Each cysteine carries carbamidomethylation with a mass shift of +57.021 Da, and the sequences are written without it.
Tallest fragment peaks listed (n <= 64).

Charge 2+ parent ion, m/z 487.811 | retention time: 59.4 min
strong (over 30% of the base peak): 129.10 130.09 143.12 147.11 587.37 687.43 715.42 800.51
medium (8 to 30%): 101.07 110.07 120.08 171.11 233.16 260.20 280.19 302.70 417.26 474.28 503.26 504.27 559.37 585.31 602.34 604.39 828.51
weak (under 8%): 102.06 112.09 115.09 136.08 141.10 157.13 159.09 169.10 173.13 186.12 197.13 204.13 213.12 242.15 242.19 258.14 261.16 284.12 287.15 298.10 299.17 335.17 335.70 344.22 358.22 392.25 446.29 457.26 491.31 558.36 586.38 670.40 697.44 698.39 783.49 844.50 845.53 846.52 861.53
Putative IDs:
- LFRGLQIK [0.99]
Modified residues: none | Formula: C46H79N13O10 | Theoretical neutral mass: 973.6073 Da | Share of listed intensity explained: 71% | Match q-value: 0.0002 | Protein: Selenoprotein F (Selenof, Q9ERR7) | Position in protein: 112-119 | Species: Mus musculus | Neutral mass: 973.607 Da
Matched peaks: {"101.07": "imm. Q", "112.09": "imm. R-NH3", "120.08": "imm. F", "129.10": "y1-H2O", "130.09": "y1-NH3", "143.12": "internal-GL-CO", "147.11": "y1", "171.11": "internal-GL", "233.16": "a2", "242.15": "internal-LQ", "242.19": "y2-H2O", "260.20": "y2", "261.16": "b2", "299.17": "internal-GLQ", "358.22": "b6++", "417.26": "b3", "446.29": "a4", "457.26": "b4-NH3", "474.28": "b4", "558.36": "y5", "559.37": "a5", "587.37": "b5", "687.43": "a6", "697.44": "y6-NH3", "698.39": "b6-NH3", "715.42": "b6", "800.51": "a7", "828.51": "b7", "844.50": "y7-NH3", "861.53": "y7"}

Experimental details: Species: Mus musculus. Sample conditions: fraction: SAX fraction pH 11. Proteins were digested with trypsin. Peptides were fragmented with HCD.